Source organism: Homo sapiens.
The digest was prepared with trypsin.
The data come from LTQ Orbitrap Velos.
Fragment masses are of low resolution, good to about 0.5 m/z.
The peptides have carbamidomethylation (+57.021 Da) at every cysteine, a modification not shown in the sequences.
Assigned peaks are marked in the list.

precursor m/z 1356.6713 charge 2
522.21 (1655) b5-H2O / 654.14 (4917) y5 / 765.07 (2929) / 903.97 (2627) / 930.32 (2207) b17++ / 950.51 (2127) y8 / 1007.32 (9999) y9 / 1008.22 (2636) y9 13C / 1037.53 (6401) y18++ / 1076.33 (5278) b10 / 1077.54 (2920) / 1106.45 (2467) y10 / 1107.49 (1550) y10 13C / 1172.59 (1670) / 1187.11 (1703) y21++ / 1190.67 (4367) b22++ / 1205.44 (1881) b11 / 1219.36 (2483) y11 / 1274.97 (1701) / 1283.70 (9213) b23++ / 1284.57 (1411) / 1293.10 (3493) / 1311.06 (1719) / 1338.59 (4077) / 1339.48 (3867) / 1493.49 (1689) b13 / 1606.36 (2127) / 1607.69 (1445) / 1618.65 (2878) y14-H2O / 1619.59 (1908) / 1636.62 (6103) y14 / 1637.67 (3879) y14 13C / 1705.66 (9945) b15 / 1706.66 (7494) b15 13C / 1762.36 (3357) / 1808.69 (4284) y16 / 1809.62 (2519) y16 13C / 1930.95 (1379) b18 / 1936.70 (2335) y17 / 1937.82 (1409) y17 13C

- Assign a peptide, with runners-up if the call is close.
  (-17.03)-QVEVTVHKGDECQLVGPAQPSHWK [99%]

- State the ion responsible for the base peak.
  m/z 1007.32 is labelled y9, which refers to the last 9 residues (GPAQPSHWK), charge 1+.